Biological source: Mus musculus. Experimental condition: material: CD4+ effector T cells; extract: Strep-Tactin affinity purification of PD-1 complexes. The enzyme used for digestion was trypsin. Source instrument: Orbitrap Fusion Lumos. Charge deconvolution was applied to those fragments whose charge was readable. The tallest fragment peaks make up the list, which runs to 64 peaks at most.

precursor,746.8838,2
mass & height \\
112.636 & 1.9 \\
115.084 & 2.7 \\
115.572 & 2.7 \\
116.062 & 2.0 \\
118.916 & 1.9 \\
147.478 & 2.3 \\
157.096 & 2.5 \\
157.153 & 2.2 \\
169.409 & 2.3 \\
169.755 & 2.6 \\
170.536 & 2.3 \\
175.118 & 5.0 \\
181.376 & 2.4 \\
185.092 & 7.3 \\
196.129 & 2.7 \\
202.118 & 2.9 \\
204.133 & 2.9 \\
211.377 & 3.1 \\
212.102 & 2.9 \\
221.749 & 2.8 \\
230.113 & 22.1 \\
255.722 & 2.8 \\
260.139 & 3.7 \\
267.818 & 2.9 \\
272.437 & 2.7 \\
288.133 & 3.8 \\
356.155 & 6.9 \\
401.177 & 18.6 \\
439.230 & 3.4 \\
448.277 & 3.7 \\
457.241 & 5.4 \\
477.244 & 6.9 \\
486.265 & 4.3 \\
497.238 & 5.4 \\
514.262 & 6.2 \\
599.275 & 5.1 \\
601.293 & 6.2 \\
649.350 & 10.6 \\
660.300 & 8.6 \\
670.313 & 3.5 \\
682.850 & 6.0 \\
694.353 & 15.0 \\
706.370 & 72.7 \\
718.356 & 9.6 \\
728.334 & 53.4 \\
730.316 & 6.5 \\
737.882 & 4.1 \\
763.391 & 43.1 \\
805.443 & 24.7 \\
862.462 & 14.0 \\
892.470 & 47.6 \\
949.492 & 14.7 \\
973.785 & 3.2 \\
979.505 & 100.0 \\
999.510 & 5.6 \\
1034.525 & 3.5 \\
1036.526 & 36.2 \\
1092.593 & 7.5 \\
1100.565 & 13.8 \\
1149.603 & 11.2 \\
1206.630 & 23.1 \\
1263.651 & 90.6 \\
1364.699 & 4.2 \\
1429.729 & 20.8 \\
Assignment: (+57.02)-ATGGGLSSVGGGSSTIK
Estimated confidence: 0.80
Ion assignments: 448.277 [y4], 649.350 [y7], 706.370 [y8], 805.443 [y9], 892.470 [y10], 979.505 [y11], 1092.593 [y12], 1149.603 [y13], 1206.630 [y14], 1263.651 [y15], 1364.699 [y16], 682.850 [y16^2], 230.113 [b2], 401.177 [b5], 514.262 [b6], 601.293 [b7], 212.102 [b2-H2O], 670.313 [b8-H2O], 202.118 [a2], 486.265 [a6], 737.882 [parent-H2O^2], 157.096 [VG internal]